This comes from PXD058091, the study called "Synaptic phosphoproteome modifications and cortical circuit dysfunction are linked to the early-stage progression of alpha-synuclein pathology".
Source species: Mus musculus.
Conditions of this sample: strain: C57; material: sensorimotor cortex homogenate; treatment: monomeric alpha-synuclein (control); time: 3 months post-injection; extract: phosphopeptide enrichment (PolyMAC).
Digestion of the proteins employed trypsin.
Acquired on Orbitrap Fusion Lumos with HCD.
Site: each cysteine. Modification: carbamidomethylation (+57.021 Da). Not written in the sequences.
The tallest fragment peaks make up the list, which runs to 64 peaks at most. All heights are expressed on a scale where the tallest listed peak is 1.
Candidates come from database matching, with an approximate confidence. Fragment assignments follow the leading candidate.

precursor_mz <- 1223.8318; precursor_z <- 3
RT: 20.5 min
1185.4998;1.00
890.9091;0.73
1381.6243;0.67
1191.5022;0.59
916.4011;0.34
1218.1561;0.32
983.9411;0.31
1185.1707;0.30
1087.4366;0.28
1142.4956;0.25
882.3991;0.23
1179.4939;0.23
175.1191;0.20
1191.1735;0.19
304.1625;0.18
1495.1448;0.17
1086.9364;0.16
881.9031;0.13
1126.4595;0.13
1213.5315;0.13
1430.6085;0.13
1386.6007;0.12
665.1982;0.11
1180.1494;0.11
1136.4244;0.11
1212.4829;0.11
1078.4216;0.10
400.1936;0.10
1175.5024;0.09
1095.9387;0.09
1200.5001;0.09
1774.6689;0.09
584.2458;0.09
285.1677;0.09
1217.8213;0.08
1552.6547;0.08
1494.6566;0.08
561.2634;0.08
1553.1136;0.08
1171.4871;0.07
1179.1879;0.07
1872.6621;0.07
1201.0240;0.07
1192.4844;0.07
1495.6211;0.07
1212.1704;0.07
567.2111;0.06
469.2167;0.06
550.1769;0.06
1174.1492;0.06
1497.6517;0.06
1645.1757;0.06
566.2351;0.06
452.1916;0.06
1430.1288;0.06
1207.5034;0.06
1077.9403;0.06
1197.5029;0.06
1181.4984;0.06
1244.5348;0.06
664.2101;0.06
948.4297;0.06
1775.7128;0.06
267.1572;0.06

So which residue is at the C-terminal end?
The residue is arginine (R).

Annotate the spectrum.
175.1191 = y1, 304.1625 = y2, 561.2634 = y4, 916.4011 = y7, 1142.4956 = y9, 1213.5315 = y10, 1381.6243 = y12, 890.9091 = y15++, 948.4297 = y16++, 983.9411 = y17++, 1200.5001 = y22++, 1386.6007 = y26++, 1430.1288 = y27++, 285.1677 = b2, 881.9031 = y15-H2O++, 882.3991 = y15-NH3++, 1191.5022 = y22-H2O++, 267.1572 = b2-H2O, 469.2167 = b4-H3PO4, 584.2458 = b5-H3PO4, 664.2101 = b5-H2O, 665.1982 = b5-NH3, 1872.6621 = b18-NH3, 1078.4216 = b20-H2O++, 1095.9387 = b21-H3PO4++, 1136.4244 = b21-NH3++, 1191.1735 = p-H3PO4+++, 1217.8213 = p-H2O+++, 1218.1561 = p-NH3+++, 400.1936 = DQR internal

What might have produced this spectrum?
QRS[Phospho]DDESPSTSSGSSDADQRDPAAPEPEEQEER
Chance of being right: 0.98